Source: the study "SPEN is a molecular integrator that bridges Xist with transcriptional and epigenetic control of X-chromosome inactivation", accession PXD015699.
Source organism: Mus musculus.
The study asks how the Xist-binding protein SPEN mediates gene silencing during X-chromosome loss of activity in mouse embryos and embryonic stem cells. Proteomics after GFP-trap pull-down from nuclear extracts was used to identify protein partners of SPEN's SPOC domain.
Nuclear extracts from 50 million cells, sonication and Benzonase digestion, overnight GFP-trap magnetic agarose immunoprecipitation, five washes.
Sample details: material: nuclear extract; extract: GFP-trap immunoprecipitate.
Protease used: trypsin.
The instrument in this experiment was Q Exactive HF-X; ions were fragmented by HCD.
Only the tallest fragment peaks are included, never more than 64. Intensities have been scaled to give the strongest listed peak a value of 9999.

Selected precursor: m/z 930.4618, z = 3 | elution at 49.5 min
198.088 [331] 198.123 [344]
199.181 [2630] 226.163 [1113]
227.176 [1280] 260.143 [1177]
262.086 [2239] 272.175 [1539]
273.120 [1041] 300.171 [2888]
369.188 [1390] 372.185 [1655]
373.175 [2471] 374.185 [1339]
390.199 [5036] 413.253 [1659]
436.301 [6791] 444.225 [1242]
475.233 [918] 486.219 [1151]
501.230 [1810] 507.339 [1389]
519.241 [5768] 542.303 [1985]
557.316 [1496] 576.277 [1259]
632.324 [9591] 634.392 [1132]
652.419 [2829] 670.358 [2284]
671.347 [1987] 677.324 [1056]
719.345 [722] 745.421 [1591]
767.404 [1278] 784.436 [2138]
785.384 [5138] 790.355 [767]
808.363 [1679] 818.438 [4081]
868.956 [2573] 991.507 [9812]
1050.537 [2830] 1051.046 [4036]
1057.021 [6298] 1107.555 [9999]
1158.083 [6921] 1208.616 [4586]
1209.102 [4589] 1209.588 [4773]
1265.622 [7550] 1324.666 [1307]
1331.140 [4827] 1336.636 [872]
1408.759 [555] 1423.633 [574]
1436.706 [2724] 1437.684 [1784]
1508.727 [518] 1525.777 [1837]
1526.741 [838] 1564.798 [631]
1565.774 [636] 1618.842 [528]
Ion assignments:
ion	m/z
y7	785.384
y15 2+	818.438
y16 2+ +T	868.956
y19 2+ +SSA	991.507
y20 2+ +M	1057.021
y21 2+ +T	1107.555
y22 2+ +T	1158.083
y23 2+ +T	1208.616
y24 2+ +N	1265.622
y25 2+ +M	1331.140
b2 +KM	260.143
b3 +N	374.185
b4 +T	475.233
b5 +T	576.277
b6 +T	677.324
b7 +M	808.363
y15-NH3	1618.842
b7-H2O	790.355
Assignment: KMNTTTMSSATPNSSIRPVFGGSVYR 90%
Intensity explained: 42%
Bonds covered: 10 of 25
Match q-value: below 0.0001
Protein: Protein regulator of cytokinesis 1 (Prc1, Q99K43)
Location: 484-509
Measured neutral mass: 2788.364 Da
Residues whose order the peaks leave open: S8-A10, P12-V19, F20-R26